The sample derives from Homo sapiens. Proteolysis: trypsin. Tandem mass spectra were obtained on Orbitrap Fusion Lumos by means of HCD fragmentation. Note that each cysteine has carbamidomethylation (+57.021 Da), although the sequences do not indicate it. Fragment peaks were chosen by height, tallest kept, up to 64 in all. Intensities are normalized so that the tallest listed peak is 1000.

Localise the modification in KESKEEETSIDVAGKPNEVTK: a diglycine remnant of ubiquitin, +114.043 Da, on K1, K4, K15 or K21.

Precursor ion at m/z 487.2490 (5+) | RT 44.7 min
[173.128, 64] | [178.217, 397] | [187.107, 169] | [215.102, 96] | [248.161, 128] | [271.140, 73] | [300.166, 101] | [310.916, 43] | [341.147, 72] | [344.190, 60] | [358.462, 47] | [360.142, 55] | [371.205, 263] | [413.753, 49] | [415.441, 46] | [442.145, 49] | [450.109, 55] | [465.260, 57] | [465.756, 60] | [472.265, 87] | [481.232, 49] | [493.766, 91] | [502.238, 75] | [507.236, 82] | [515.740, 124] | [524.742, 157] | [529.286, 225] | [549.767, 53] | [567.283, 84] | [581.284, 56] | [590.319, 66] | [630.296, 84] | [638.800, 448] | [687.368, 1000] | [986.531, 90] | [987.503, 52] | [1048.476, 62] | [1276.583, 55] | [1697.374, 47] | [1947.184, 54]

For y2 at 248.161 and y6 at 687.368, K15 gives a match and placement on K21 gives none. b9^2+ at 524.742, y9^2+ at 529.286 and b11^2+ at 638.800 will fit K15 but will not fit K4. Looking at b9^2+ at 524.742, y9^2+ at 529.286 and b11^2+ at 638.800, the match is with K15, not with K1. The site turns out to be K15: KESKEEETSIDVAGK(gg)PNEVTK.

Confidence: 99%
Peak labels: 687.368: y6, 638.800: b11^2+, 371.205: internal AGK(gg), 529.286: y9^2+, 187.107: internal DV-CO, 524.742: b9^2+, 248.161: y2, 515.740: b9-H2O^2+, 300.166: internal GK(gg), 215.102: internal DV, 493.766: y8^2+, 986.531: y8, 630.296: b11-NH3^2+, 341.147: internal PNE, 590.319: y5, 1048.476: b9, 344.190: y6^2+, 465.260: y7^2+, 581.284: b10^2+, 360.142: internal EET, 1276.583: b11, 481.232: b8^2+